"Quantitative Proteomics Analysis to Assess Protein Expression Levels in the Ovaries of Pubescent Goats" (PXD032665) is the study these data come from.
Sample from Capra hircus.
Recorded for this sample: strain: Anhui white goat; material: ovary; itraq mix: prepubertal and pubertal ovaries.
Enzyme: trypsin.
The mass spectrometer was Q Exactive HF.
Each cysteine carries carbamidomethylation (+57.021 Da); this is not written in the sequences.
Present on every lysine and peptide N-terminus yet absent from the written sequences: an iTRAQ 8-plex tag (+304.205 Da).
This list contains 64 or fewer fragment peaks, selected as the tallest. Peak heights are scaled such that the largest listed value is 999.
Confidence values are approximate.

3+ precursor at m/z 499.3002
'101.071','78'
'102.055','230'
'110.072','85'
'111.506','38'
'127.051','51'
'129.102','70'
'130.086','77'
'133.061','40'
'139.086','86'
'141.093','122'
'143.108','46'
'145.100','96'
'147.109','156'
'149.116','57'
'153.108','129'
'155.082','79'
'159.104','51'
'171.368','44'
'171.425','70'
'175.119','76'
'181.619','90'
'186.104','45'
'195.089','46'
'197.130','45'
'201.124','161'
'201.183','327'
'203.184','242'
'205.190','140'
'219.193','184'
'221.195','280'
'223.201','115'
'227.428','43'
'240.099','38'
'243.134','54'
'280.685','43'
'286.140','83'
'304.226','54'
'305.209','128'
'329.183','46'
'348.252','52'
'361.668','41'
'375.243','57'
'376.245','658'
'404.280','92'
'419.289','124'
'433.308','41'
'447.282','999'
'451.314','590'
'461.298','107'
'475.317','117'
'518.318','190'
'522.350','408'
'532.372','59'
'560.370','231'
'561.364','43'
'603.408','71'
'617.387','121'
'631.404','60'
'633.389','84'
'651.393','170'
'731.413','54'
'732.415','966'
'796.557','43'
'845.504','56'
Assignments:
y1	451.314
y2	522.350
y3	651.393
b1	376.245
b2	447.282
b3	560.370
b4	617.387
b5	732.415
a1	348.252
a2	419.289
a3	532.372
IE internal	243.134
IGD internal	286.140
immonium E	102.055
whole tag	305.209
What it could be:
#1 AAIGDIEAK [99%]
Chemical formula: C52[13C]14H114N16[15N]2O20
Calculated mass: 1494.8867 Da
Precursor error: -5.3 ppm
Intensity explained: 53%
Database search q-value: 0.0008